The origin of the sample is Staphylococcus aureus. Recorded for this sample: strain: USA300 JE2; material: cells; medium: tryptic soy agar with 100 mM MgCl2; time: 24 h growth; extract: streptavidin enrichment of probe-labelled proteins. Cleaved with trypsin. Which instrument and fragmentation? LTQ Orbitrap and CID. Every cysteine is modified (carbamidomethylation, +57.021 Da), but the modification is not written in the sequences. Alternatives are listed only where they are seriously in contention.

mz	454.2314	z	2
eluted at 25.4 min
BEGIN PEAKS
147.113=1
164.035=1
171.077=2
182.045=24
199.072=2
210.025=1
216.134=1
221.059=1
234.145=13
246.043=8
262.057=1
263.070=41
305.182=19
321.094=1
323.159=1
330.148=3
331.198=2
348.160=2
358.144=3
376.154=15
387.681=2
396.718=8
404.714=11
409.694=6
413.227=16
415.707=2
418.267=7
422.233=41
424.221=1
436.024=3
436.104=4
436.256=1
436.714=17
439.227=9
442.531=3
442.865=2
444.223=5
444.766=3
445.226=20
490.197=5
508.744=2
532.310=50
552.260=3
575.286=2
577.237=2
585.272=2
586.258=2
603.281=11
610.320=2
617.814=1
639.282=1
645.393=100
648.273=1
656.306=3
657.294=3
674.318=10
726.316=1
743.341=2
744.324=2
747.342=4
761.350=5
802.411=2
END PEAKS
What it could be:
#1 DM[+15.9949]INIASK (99%)
PTMs: oxidation on M2; Elemental formula: C37H66N10O14S; Calculated mass: 906.4481 Da; Precursor mass error: +0.2 ppm; Bonds covered: 7 of 7; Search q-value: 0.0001; Organism: Staphylococcus aureus
Peak labels: 645.393 (y6) | 532.310 (y5) | 422.233 (p-CH4SO++) | 263.070 (b2) | 445.226 (p-H2O++) | 305.182 (y3) | 376.154 (b3) | 234.145 (y2) | 603.281 (b5) | 674.318 (b6) | 396.718 (y7++) | 418.267 (y4) | 490.197 (b4) | 761.350 (b7) | 656.306 (b6-H2O) | 657.294 (b6-NH3) | 358.144 (b3-H2O) | 585.272 (b5-H2O) | 575.286 (a5) | 199.072 (b2-CH4SO) | 586.258 (b5-NH3) | 348.160 (a3) | 744.324 (b7-NH3) | 743.341 (b7-H2O) | 610.320 (b6-CH4SO) | 216.134 (y2-H2O) | 147.113 (y1)